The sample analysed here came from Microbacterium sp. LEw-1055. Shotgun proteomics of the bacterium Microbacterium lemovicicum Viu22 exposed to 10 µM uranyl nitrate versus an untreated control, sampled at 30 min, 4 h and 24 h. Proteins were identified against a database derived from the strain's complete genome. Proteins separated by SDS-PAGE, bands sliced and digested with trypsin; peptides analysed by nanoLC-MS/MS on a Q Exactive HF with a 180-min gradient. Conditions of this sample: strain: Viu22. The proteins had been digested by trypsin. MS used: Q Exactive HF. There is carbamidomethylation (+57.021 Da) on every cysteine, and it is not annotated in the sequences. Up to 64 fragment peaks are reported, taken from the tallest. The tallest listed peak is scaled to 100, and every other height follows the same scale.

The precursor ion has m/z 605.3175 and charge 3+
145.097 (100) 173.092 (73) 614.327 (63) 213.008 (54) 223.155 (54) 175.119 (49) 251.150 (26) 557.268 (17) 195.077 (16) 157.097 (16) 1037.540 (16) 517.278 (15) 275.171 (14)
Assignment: HLYRPFESGLPSPTGR, high, 90%
Molecular formula: C82H124N24O23; Error: +2.0 ppm; Bond coverage: 4 of 15; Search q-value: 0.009
Labelled peaks:
mz,ion
175.119,y1
223.155,a2
251.150,b2
517.278,y5
614.327,y6